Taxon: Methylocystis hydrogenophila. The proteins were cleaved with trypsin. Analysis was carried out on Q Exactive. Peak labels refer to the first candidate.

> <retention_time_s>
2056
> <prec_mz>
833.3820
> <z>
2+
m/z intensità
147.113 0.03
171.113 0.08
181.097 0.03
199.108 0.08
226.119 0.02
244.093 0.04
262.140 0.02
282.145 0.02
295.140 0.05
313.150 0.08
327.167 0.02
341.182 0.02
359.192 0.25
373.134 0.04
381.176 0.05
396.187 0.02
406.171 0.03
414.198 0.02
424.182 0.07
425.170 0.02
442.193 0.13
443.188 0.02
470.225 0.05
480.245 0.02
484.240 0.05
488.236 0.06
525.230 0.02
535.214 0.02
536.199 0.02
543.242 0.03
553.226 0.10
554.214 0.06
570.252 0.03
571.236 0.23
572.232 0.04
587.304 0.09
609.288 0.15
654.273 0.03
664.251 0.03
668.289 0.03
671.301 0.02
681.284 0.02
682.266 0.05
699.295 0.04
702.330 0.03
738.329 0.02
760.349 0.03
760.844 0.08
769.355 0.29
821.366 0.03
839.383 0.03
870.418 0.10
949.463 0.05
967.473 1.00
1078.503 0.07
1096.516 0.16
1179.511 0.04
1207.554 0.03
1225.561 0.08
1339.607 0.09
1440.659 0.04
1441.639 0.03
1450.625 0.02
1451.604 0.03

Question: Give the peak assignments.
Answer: [(147.113, "y1+ +K"), (262.140, "y2+ +D"), (359.192, "y3+ +P"), (488.236, "y4+ +E"), (587.304, "y5+ +V"), (702.330, "y6+ +D"), (870.418, "y8+ +PA"), (967.473, "y9+ +P"), (484.240, "y9++"), (1096.516, "y10+ +E"), (1225.561, "y11+ +E"), (1339.607, "y12+ +N"), (1440.659, "y13+ +T"), (769.355, "y14++ +P"), (226.119, "b3+ +GAP"), (327.167, "b4+ +T"), (570.252, "b6+ +NE"), (699.295, "b7+ +E"), (341.182, "y3-H2O+"), (470.225, "y4-H2O+"), (949.463, "y9-H2O+"), (1078.503, "y10-H2O+"), (1207.554, "y11-H2O+"), (760.349, "y14-H2O++"), (760.844, "y14-NH3++"), (424.182, "b5-NH3+"), (553.226, "b6-NH3+"), (681.284, "b7-H2O+"), (682.266, "b7-NH3+"), (671.301, "a7+"), (171.113, "internal PT-CO"), (181.097, "internal PT-H2O"), (199.108, "internal PT"), (244.093, "internal NE"), (295.140, "internal PTN-H2O"), (313.150, "internal PTN"), (373.134, "internal NEE"), (381.176, "internal PPAD"), (442.193, "internal PTNE"), (480.245, "internal PPADV"), (571.236, "internal PTNEE"), (609.288, "internal PPADVE"), (668.289, "internal PTNEEP")]

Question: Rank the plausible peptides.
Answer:
- GAPTNEEPPADVEPDK [99%]

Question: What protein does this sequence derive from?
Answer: CvpA family protein (F7D13_02785, A0ABX6EE69, Methylocystis rosea), residues 171 to 186 (shared; other genes: 1).

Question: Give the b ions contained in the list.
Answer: b3, b4, b6 and b7.

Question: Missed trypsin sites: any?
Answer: Missed sites: 0.

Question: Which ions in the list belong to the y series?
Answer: y1, y2, y3, y4, y5, y6, y8, y9, y10, y11, y12, y13 and y14.